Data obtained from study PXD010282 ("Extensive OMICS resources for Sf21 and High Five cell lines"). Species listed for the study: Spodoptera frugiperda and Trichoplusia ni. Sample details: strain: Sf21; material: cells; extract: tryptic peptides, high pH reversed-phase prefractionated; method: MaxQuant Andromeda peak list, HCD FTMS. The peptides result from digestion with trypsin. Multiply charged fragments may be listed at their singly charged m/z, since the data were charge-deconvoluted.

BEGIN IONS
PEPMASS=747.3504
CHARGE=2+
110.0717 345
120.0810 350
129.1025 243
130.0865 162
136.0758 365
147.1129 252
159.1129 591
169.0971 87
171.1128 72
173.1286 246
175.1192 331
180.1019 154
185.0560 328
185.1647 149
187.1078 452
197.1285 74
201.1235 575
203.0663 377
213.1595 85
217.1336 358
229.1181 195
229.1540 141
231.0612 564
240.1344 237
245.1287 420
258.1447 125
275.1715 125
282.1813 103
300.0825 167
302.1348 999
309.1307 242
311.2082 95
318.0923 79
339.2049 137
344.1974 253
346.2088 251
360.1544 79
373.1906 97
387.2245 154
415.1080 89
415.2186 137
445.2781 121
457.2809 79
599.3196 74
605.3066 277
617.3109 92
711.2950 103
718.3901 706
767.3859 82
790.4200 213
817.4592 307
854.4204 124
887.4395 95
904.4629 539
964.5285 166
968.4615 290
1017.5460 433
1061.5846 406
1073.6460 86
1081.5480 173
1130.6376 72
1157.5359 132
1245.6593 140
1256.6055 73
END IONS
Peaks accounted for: 147.11 is y1+, 275.17 is y2+, 346.21 is y3+, 445.28 is y4+, 605.31 is y5+, 718.39 is y6+, 817.46 is y7+, 964.53 is y8+, 1061.58 is y9+, 231.06 is b2+, 318.09 is b3+, 129.10 is y1-H2O+, 130.09 is y1-NH3+, 258.14 is y2-NH3+, 300.08 is b3-H2O+, 415.11 is b4-H2O+, 203.07 is a2+, 344.20 is int. PFV, 360.15 is int. DPF, 373.19 is int. VLC[Carbamidomethyl], 457.28 is int. PFVL, 617.31 is int. PFVLC[Carbamidomethyl], 120.08 is imm F
Peptide candidates:
- DDSDPFVLC[Carbamidomethyl]VAQK - almost certain
Modified residues: carbamidomethylation on C9 | Molecular formula: C64H100N16O23S | Calculated monoisotopic mass: 1492.6868 Da | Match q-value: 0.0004 | Residues whose order the peaks leave open: none